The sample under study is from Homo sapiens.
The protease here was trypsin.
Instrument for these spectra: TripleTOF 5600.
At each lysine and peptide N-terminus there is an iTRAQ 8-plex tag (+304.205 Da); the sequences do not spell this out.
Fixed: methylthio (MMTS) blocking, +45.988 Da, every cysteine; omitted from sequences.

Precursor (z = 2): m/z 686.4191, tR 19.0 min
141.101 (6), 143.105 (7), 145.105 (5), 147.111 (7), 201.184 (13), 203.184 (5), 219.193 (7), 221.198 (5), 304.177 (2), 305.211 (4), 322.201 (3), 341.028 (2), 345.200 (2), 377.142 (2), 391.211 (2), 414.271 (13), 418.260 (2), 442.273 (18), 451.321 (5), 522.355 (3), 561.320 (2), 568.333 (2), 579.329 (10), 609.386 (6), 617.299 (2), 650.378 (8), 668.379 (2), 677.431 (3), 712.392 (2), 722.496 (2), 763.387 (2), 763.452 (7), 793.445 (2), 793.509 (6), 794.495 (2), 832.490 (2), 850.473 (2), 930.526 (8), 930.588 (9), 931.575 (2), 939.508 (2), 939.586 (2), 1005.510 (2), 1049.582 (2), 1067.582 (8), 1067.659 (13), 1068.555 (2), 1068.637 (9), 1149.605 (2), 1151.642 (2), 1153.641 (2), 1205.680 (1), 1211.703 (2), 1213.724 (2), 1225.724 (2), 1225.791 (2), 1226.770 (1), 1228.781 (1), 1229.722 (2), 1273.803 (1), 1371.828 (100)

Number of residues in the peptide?
Length: 7 residues.

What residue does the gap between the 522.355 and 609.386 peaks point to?
The gap is 87.031, which matches serine (S), residue mass 87.032.

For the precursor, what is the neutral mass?
1370.824 Da [(m/z − 1.00728) × 2].

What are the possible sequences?
HHAISAK
Confidence in the match: near certain

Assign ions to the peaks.
305.211 cleaved tag, 414.271 a1+, 442.273 b1+, 451.321 y1+, 522.355 y2+, 561.320 b2-H2O+, 579.329 b2+, 609.386 y3+, 650.378 b3+, 763.452 b4+, 793.509 y5+, 850.473 b5+, 1371.828 precursor+